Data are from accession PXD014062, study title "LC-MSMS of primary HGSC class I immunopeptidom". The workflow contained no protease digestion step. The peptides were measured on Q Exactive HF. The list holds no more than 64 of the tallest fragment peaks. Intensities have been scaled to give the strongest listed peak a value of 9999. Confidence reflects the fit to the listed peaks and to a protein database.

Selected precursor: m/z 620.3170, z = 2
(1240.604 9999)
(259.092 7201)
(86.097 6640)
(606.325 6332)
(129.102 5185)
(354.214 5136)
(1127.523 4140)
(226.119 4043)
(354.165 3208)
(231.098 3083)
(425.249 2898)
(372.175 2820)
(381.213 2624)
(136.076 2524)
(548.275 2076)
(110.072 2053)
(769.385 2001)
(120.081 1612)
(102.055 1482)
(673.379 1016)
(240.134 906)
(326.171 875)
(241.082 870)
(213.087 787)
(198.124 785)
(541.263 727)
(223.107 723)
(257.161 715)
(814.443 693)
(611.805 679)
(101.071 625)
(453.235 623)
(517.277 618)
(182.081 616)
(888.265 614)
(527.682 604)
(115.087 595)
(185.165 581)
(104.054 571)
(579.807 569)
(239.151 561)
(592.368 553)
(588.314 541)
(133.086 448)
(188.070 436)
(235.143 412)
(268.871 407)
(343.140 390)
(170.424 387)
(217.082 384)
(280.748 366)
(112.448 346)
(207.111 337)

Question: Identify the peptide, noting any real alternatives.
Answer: EEIVYPQKAY
Probability correct: 99%
Runners-up: n/a

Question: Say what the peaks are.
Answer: y1 (182.081), y3 (381.213), y5 (606.325), y6 (769.385), b2 (259.092), b3 (372.175), b2-H2O (241.082), b3-H2O (354.165), b4-H2O (453.235), a1 (102.055), a2 (231.098), parent-NH3^2+ (611.805), int(PQ-CO) (198.124), int(PQ) (226.119), int(QK) (257.161), int(PQK) (354.214), int(PQKA) (425.249), int(YPQK) (517.277), imm L/I (86.097), imm Q (101.071), imm Y (136.076)

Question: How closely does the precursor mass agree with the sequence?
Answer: From the calculated m/z, 620.3164, an error of +0.9 ppm follows.

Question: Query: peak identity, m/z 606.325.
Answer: Identity of m/z 606.325: y5 - the last 5 residues (PQKAY), charge 1+.